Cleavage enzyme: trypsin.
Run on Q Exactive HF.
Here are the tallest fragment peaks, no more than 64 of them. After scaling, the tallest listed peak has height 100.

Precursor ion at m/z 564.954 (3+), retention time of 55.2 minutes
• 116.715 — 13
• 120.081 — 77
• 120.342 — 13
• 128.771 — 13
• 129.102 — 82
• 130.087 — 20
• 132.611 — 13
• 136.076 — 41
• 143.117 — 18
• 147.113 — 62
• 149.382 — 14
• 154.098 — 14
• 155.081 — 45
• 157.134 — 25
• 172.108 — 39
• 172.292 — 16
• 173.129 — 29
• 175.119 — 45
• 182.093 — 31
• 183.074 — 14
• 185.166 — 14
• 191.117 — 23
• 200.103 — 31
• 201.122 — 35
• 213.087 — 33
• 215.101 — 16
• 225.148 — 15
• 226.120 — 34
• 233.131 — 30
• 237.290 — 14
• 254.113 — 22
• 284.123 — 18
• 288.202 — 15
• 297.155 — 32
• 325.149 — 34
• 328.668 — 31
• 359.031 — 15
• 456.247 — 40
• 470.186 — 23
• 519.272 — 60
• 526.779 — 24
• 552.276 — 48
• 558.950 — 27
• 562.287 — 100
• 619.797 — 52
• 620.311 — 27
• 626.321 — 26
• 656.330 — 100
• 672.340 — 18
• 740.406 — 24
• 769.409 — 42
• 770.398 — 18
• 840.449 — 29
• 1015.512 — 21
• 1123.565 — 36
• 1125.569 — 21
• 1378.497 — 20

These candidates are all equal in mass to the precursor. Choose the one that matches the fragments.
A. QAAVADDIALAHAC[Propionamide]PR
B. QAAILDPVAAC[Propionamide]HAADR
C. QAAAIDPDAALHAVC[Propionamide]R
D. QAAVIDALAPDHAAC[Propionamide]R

Pick C, QAAAIDPDAALHAVC[Propionamide]R.

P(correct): 99%
Peaks accounted for:
a2	172.108
y1	175.119
b2-H2O	182.093
b2-NH3	183.074
b2	200.103
internal-DP	213.087
b3-NH3	254.113
internal-PDA	284.123
b4-NH3	325.149
y5++	328.668
y8++	456.247
y4	519.272
b6-H2O	552.276
prec-H2O+++	558.950
y10++	562.287
y11++	619.797
y5	656.330
y6	769.409
y7	840.449
y10	1123.565